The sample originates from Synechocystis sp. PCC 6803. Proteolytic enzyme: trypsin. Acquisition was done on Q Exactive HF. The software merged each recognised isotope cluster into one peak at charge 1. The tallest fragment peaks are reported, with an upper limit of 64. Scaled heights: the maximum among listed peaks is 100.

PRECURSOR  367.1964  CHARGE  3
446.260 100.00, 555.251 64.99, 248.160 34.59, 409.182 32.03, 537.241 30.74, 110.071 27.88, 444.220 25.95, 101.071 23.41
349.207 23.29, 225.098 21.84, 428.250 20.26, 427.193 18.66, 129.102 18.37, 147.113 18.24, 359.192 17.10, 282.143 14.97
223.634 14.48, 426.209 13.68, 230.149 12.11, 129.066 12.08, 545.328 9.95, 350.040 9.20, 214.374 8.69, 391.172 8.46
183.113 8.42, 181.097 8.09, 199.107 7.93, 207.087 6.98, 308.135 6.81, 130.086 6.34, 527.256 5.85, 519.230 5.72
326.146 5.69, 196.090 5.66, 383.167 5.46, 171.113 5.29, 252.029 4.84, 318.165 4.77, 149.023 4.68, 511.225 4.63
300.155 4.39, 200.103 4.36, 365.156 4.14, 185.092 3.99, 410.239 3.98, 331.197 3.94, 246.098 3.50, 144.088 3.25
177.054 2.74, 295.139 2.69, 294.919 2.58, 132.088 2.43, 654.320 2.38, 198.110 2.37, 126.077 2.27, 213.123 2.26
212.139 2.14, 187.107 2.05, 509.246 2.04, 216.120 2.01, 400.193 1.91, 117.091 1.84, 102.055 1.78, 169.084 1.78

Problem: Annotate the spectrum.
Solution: y(1) (147.113), y(2) (248.160), y(3) (349.207), y(4) (446.260), y(4)^2 (223.634), y(5) (545.328), b(2) (225.098), b(3) (326.146), b(4) (427.193), b(5) (555.251), b(6) (654.320), y(1)-H2O (129.102), y(1)-NH3 (130.086), y(2)-H2O (230.149), y(3)-H2O (331.197), y(4)-H2O (428.250), b(2)-H2O (207.087), b(3)-H2O (308.135), b(4)-H2O (409.182), b(5)-H2O (537.241), a(5) (527.256), internal PT-CO (171.113), internal PT-H2O (181.097), internal PT (199.107), internal PTT-H2O (282.143), internal PTT (300.155), immonium Q (101.071), immonium H (110.071)

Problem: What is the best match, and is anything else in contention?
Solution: HSTTQVPTTK, secure